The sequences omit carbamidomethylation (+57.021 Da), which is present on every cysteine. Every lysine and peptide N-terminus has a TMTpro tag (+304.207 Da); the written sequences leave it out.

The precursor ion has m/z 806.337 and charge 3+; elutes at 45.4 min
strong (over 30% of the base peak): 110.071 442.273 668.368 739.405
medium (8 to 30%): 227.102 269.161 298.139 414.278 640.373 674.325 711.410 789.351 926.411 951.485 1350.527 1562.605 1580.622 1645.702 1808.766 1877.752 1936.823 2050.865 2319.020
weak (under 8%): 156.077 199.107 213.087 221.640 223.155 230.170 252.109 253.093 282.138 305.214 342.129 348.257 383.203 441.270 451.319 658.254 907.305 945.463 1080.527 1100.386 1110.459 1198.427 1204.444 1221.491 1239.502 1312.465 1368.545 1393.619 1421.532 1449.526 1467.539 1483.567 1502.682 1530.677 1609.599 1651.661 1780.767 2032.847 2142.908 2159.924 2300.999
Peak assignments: 442.273 b1 | 110.071 H immonium | 668.368 b3 | 739.405 b4 | 414.278 a1 | 640.373 a3 | 1580.622 y13-H3PO4 | 269.161 y2 | 1645.702 b12-H3PO4 | 2050.865 b15-H3PO4 | 298.139 internal PEA | 951.485 b6 | 227.102 internal PE | 926.411 y7 | 1936.823 b14-H3PO4 | 674.325 y5 | 1808.766 b13-H3PO4 | 789.351 y6 | 711.410 a4 | 1877.752 y16-H3PO4 | 199.107 internal PE-CO | 1110.459 y9-H3PO4 | 305.214 intact tag | 1080.527 b7 | 213.087 internal PD | 1368.545 y11-H3PO4 | 1393.619 b10-H3PO4 | 1651.661 y14-H3PO4 | 383.203 y3 | 1239.502 y10-H3PO4 | 252.109 internal NH | 342.129 internal PDE | 1483.567 y12-H3PO4 | 1530.677 b11-H3PO4 | 253.093 internal DH | 221.640 b1++
Candidate sequences:
1. HPEAPDEES[Phospho]DHDYQNHI (confidence 99%)
Modified residues: phosphorylation on S9 | Share of listed intensity explained: 82% | Cleavages seen: 10 of 16 | Observed mass: 2415.989 Da | Order taken from the database: P2-E3, P5-D6, E8-D10, Y13-Q14, H16-I17

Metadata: The sample analysed here came from Rattus norvegicus. Cleavage enzyme: trypsin. The instrument in this experiment was Q Exactive HF.